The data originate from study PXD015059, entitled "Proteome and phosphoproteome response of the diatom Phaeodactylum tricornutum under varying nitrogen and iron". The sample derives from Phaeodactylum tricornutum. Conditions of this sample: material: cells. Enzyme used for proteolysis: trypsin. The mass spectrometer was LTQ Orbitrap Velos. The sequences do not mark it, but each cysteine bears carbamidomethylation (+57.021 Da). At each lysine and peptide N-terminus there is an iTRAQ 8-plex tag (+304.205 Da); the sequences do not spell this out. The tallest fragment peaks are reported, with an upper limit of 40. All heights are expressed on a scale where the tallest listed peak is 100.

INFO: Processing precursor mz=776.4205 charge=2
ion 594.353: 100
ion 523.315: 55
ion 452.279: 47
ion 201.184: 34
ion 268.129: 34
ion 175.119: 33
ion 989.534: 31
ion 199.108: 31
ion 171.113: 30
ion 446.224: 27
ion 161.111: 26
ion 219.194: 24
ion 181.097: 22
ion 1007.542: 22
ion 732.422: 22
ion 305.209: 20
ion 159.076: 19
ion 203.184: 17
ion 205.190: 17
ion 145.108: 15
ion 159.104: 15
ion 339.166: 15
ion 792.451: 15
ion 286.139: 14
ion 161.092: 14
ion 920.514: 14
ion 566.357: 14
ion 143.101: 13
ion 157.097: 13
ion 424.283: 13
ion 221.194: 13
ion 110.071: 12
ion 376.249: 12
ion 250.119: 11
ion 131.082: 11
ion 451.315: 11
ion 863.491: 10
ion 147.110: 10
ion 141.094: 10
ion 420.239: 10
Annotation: 161.092 is y2 +AA, 446.224 is y5 +PTS, 452.279 is b1 +F, 523.315 is b2 +A, 594.353 is b3 +A, 792.451 is b5 +PT, 863.491 is b6 +A, 920.514 is b7 +G, 1007.542 is b8 +S, 989.534 is b8-H2O, 424.283 is a1, 566.357 is a3, 131.082 is internal SA-CO, 159.076 is internal SA, 171.113 is internal PT-CO, 181.097 is internal PT-H2O, 199.108 is internal PT, 268.129 is internal PTS-H2O, 286.139 is internal PTS, 305.209 is tag ion
Peptide call: FAAPTAGSVPTSAA
How sure: near certain, 99%
Mods: only the fixed ones
Share of listed intensity explained: 62%
Backbone bonds with an ion: 9 of 13
From protein: AB hydrolase-1 domain-containing protein (PTTT1_LOCUS10382, A0A8J9SR33)
Residues: 286-299
Organism: Phaeodactylum tricornutum
Neutral mass: 1550.826 Da
Residues whose order the peaks leave open: P4-T5, P10-S12